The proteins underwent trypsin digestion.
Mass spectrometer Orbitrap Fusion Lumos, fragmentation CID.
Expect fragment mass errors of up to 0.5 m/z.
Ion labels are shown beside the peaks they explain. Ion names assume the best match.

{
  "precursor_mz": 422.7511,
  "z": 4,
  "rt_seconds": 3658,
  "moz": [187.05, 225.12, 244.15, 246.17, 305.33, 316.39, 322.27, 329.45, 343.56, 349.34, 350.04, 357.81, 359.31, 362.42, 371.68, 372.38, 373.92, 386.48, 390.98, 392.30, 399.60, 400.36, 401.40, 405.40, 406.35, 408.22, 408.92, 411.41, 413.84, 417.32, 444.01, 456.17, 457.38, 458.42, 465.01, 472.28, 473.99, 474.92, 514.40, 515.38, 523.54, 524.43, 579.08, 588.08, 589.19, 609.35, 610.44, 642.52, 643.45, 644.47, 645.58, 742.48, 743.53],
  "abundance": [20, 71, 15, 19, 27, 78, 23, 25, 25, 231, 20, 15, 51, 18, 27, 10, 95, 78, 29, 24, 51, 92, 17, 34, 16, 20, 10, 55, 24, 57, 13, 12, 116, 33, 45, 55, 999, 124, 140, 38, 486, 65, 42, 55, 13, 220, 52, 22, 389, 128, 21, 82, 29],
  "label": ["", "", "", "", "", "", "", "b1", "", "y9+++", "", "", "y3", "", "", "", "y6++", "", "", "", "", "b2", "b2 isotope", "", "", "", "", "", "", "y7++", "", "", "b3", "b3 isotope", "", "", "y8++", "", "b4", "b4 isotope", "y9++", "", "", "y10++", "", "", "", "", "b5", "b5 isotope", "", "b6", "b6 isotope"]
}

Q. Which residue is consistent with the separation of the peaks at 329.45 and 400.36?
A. Subtraction gives 70.91, which matches the residue mass of alanine (A) (71.04).

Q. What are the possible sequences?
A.
  [TMT6plex]-VAGGEVLSHHIIAR [99%]